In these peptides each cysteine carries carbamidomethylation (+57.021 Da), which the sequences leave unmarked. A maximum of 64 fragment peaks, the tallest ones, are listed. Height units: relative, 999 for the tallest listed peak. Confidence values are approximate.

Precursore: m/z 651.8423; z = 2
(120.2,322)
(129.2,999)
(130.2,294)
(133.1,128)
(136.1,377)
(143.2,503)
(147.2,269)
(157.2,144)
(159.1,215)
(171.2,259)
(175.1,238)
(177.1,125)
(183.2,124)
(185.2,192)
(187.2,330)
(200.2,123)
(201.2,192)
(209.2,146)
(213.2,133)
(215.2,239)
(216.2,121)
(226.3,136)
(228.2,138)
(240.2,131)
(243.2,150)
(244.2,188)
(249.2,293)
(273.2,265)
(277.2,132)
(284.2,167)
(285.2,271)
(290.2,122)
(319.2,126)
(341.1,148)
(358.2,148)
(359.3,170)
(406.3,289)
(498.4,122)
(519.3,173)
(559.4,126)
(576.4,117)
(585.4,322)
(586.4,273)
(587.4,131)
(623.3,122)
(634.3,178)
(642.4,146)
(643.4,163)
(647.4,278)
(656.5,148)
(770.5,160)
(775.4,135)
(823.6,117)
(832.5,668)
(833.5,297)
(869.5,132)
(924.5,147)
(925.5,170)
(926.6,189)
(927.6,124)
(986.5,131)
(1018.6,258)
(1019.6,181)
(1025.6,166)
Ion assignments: y1 = 147.2 | y3 = 319.2 | y4 = 406.3 | y5 = 519.3 | y7 = 647.4 | y8 = 775.4 | y9 = 832.5 | y10 = 1018.6 | b2 = 171.2 | b3 = 285.2 | b6 = 656.5 | y1-H2O = 129.2 | y2-H2O = 200.2 | y2-NH3 = 201.2 | a2 = 143.2 | a9 = 869.5 | imm. W = 159.1 | y9 isotope = 833.5 | y10 isotope = 1019.6
Candidates, best first: {"GLNWGQGAISTAK": 0.99}
Modified residues: none
Calculated mass: 1301.6728 Da
Bond coverage: 9 of 12
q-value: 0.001
Protein match: Sulfite oxidase (A0A913X2I7)
Measured neutral mass: 1301.670 Da

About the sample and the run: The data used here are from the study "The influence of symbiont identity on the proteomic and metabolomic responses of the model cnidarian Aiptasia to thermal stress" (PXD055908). The sample analysed here came from Exaiptasia diaphana. The sample: material: host tissue fraction (symbionts removed). Proteolytic enzyme: trypsin. Acquired on Orbitrap Fusion Lumos with HCD. Fragment m/z values are accurate only to about 0.5.